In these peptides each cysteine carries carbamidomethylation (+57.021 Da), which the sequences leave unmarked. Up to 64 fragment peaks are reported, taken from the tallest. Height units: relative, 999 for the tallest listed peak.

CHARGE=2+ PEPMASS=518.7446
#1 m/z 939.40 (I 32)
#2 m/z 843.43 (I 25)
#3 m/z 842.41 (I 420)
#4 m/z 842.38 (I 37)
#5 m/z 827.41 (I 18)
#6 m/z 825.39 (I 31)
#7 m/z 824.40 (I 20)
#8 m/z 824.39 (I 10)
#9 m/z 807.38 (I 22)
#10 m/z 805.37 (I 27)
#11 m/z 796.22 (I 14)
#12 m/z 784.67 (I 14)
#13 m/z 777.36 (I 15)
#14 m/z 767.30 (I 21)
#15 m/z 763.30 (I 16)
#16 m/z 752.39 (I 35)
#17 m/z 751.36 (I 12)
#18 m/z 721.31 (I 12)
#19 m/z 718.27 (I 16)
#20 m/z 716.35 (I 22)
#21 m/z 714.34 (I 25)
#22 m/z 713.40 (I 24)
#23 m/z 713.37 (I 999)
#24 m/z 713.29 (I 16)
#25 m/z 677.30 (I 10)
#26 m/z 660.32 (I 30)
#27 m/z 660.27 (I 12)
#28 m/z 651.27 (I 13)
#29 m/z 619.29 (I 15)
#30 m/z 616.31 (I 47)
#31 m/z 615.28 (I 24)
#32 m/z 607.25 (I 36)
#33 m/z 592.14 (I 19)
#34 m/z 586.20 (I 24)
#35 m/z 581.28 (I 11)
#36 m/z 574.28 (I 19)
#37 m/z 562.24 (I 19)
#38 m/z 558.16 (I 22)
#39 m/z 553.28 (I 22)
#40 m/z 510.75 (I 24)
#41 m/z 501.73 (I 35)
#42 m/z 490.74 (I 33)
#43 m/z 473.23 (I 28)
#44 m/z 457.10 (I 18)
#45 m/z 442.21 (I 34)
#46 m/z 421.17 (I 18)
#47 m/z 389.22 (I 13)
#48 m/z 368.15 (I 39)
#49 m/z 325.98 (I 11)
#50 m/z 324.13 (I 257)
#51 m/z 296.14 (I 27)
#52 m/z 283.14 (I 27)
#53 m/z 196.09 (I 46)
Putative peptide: GHEPGQAANR
Match confidence: fairly confident
Calculated monoisotopic mass: 1035.4846 Da
Matched intensity: 66%
Precursor neutral mass: 1035.475 Da
Residues the ladder does not order: G1-H2, G5-A7, A8-R10
Assignments:
y7: 713.37
y8: 842.41
b3: 324.13
y6: 616.31
y8-NH3: 825.39
a3: 296.14
PGQ internal: 283.14
y8-H2O: 824.40
b7-NH3: 660.27
b7: 677.30

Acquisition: Sample from Homo sapiens. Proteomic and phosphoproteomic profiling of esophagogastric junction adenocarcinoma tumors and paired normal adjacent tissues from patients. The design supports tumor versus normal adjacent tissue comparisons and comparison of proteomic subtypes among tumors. The sample: material: esophagogastric junction tissue. The proteins were cleaved with trypsin. Which instrument? autoflex.